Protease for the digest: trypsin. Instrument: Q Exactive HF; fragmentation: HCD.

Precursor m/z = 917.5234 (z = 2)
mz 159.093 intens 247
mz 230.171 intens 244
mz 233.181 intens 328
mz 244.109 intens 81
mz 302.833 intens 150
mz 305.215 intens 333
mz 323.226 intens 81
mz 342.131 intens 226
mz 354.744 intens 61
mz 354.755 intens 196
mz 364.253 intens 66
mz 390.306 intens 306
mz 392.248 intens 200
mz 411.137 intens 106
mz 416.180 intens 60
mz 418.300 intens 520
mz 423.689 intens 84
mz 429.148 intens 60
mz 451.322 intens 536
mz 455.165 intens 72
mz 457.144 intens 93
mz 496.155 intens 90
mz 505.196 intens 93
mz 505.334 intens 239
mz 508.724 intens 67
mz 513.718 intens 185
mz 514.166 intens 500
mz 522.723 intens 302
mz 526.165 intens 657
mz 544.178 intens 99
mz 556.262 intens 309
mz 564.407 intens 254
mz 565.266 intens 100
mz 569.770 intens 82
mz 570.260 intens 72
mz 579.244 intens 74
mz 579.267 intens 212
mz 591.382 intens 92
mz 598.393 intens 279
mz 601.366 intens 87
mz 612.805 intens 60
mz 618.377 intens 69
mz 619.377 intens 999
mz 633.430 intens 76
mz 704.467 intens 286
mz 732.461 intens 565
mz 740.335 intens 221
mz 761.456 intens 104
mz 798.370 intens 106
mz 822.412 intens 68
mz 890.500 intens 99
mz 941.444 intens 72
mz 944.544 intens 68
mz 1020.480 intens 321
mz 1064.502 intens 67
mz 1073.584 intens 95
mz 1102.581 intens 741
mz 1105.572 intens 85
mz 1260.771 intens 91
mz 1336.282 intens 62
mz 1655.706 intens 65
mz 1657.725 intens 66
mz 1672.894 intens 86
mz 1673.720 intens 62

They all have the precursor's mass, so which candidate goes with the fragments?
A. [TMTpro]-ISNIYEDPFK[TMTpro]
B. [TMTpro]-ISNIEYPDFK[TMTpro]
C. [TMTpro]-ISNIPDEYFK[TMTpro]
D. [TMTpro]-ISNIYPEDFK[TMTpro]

It is C, [TMTpro]-ISNIPDEYFK[TMTpro]. b and y ions that find a matching peak: 7 for A, 7 for B, 11 for C and 7 for D.

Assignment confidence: confident
Ions assigned: {"305.215": "whole tag", "342.131": "int(PDE)", "390.306": "a1", "418.300": "b1", "451.322": "y1", "505.196": "int(PDEY)", "505.334": "b2", "591.382": "a3", "598.393": "y2", "601.366": "b3-18", "619.377": "b3", "704.467": "a4", "732.461": "b4", "761.456": "y3", "890.500": "y4", "944.544": "b6", "1073.584": "b7", "1102.581": "y6"}